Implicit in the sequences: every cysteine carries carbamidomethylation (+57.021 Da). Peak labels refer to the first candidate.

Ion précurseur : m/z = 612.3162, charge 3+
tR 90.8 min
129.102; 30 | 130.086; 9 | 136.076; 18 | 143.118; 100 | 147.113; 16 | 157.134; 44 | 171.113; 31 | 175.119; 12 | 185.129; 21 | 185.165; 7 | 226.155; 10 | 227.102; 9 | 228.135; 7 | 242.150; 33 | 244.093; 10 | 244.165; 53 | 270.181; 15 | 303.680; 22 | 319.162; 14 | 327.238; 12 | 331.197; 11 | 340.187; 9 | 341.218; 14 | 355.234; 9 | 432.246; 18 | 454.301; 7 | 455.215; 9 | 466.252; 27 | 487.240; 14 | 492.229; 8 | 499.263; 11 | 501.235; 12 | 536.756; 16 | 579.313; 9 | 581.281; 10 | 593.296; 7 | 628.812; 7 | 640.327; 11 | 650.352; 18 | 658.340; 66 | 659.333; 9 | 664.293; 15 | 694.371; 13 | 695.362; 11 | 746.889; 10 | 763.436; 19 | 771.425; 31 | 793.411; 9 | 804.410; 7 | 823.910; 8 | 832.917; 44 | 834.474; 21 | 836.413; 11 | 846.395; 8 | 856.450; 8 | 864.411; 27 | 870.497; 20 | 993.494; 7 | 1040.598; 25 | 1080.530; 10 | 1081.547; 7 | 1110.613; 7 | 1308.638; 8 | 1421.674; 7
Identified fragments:
129.102 y_1-H2O
130.086 y_1-NH3
143.118 a_2
147.113 y_1
157.134 internal AL-CO
171.113 b_2
185.129 internal AL
226.155 y_2-H2O
228.135 b_3
244.093 internal GDA
244.165 y_2
331.197 y_3
432.246 y_4
492.229 b_10-H2O++
501.235 b_10++
536.756 b_11++
579.313 y_5
593.296 b_12++
628.812 b_13++
650.352 y_6
664.293 b_7
746.889 y_14++
763.436 y_7
804.410 y_15++
823.910 y_16-H2O++
832.917 y_16++
834.474 y_8
836.413 a_9
846.395 b_9-H2O
864.411 b_9
Interpretation: AVGDALDLSHALAFTSPK, carrying a sodium ion in place of a proton (+21.982 Da) at an undetermined site
Confidence: 90%
Not ruled out: none
Species: Streptococcus mutans
Neutral mass: 1833.927 Da

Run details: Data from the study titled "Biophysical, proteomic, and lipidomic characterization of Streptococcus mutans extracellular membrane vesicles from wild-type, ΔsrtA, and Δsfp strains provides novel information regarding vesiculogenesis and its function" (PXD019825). The sample was sourced from Streptococcus mutans serotype C. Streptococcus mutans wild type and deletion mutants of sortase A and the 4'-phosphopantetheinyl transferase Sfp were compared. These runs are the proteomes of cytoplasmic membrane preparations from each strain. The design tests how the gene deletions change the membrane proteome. The protease here was trypsin. For these measurements the instrument was Q Exactive HF.